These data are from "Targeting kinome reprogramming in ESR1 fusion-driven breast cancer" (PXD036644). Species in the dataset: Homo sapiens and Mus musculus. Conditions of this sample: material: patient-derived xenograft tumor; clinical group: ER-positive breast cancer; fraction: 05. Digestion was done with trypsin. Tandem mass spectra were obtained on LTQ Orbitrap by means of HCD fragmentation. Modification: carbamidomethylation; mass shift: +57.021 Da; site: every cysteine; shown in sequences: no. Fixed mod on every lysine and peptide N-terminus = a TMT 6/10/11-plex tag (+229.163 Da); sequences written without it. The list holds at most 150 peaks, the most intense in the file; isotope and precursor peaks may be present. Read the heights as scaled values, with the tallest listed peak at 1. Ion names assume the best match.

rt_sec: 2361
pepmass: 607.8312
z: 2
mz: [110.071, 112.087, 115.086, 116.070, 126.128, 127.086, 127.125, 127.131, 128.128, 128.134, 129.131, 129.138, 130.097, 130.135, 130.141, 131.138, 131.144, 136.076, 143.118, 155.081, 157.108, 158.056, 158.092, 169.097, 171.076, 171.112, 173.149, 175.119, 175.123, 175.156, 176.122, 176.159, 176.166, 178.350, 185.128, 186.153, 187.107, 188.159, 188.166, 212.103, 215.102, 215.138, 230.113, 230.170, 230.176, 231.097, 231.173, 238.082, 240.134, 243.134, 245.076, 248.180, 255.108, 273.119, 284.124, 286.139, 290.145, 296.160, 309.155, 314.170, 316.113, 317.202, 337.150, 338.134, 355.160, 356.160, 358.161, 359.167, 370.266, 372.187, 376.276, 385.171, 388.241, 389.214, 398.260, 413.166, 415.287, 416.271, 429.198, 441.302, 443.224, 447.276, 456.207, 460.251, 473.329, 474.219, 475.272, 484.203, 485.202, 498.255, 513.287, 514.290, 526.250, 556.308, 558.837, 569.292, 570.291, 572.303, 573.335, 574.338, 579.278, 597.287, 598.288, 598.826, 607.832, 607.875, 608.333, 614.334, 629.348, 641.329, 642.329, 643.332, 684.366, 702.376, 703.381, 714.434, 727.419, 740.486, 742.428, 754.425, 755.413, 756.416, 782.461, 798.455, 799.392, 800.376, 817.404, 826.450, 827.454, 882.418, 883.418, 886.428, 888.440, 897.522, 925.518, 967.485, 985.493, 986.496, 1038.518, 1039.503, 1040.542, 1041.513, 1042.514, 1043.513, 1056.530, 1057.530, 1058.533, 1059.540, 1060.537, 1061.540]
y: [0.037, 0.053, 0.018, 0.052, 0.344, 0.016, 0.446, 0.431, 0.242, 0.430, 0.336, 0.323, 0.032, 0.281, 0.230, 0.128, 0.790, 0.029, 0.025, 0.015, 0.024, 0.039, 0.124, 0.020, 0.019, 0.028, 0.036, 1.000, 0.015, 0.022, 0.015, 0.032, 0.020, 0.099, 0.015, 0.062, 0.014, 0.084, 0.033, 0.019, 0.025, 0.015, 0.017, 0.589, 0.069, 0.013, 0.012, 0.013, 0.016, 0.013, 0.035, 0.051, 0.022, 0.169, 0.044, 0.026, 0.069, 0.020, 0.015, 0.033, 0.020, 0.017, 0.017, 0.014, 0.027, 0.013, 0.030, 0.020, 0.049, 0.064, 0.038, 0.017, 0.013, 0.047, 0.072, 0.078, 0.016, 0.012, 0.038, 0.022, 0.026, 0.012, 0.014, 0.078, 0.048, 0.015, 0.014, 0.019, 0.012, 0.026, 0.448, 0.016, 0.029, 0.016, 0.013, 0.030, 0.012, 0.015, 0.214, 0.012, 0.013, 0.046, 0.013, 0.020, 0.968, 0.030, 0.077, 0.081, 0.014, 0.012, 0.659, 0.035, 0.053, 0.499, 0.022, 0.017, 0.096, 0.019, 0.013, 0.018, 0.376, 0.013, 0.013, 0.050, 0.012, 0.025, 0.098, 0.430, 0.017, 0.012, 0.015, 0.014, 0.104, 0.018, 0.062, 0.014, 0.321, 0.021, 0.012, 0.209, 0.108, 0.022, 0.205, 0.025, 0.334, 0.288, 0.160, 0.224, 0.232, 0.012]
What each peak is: y(1)+ +R = 175.119; y(2)+ +D = 290.145; y(3)+ +V = 389.214; y(4)+ +A = 460.251; y(5)+ +I = 573.335; y(6)+ +E = 702.376; y(7)+ +D = 817.404; y(8)+ +A = 888.440; b(2)+ +PA = 398.260; b(3)+ +D = 513.287; b(4)+ +E = 642.329; b(5)+ +I = 755.413; b(6)+ +A = 826.450; b(7)+ +V = 925.518; b(8)+ +D = 1040.542; y(1)-H2O+ = 157.108; y(1)-NH3+ = 158.092; y(2)-NH3+ = 273.119; y(3)-NH3+ = 372.187; y(4)-NH3+ = 443.224; y(5)-NH3+ = 556.308; y(6)-H2O+ = 684.366; y(7)-H2O+ = 799.392; y(7)-NH3+ = 800.376; a(2)+ = 370.266; a(4)+ = 614.334; a(5)+ = 727.419; a(6)+ = 798.455; a(7)+ = 897.522; prec-H2O++ = 598.826; prec++ = 607.832; internal AV-CO = 143.118; internal AV = 171.112; internal IA = 185.128; internal VD-CO = 187.107; internal VD = 215.102; internal EI-CO = 215.138; internal EI = 243.134; internal DE = 245.076; internal AVD = 286.139; internal EIA-H2O = 296.160; internal EIA = 314.170; internal ADE = 316.113; internal DEI = 358.161; internal ADEI = 429.198; imm(R-NH3) = 112.087; tag ion = 230.170; reporter ion = 126.128; reporter ion = 127.125; reporter ion = 127.131; reporter ion = 128.128; reporter ion = 128.134; reporter ion = 129.131; reporter ion = 129.138; reporter ion = 130.135; reporter ion = 130.141; reporter ion = 131.138; reporter ion = 131.144; y(1)+ 13C = 176.122; tag ion 13C = 231.173; b(3)+ 13C = 514.290; y(5)+ 13C = 574.338; prec++ 13C = 608.333; b(4)+ 13C = 643.332; y(6)+ 13C = 703.381; b(5)+ 13C = 756.416; b(6)+ 13C = 827.454
Top hit: PADEIAVDR
Chance of being right: 99%
Other contenders: none in contention
Chemical formula: C49[13C]4H88N13[15N]O18; Share of listed intensity explained: 74%; Bonds covered: 8 of 8; Neutral mass: 1213.648 Da